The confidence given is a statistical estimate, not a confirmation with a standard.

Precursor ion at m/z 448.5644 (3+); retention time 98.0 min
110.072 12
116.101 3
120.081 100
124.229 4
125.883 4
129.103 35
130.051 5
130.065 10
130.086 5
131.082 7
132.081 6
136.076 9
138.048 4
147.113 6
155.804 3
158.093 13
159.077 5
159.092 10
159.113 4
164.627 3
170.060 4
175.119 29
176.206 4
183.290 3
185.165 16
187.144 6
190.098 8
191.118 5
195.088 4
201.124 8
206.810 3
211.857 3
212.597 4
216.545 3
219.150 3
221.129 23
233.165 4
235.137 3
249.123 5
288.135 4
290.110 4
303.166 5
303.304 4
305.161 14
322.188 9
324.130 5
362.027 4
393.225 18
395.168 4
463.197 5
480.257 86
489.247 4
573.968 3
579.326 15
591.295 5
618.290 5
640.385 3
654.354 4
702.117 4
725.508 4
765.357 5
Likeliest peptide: SSKWEFVSAFR 99%
Molecular formula: C63H90N16O17; Error: +3.3 ppm; Protein's organism: Mus musculus; Observed mass: 1342.671 Da
Labelled peaks: imm F at 120.081; int(SA-CO) at 131.082; y1-NH3 at 158.093; int(SA) at 159.077; imm W at 159.092; y1 at 175.119; b3 at 303.166; y2-NH3 at 305.161; y2 at 322.188; y3 at 393.225; int(WEF) at 463.197; y4 at 480.257; b4 at 489.247; y5 at 579.326; int(KWEF) at 591.295; b5 at 618.290; b6 at 765.357

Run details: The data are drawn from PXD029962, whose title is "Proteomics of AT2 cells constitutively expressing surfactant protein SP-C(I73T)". The origin of the sample is Mus musculus. The protease used was trypsin. Precursors were fragmented using HCD; instrument: Q Exactive HF.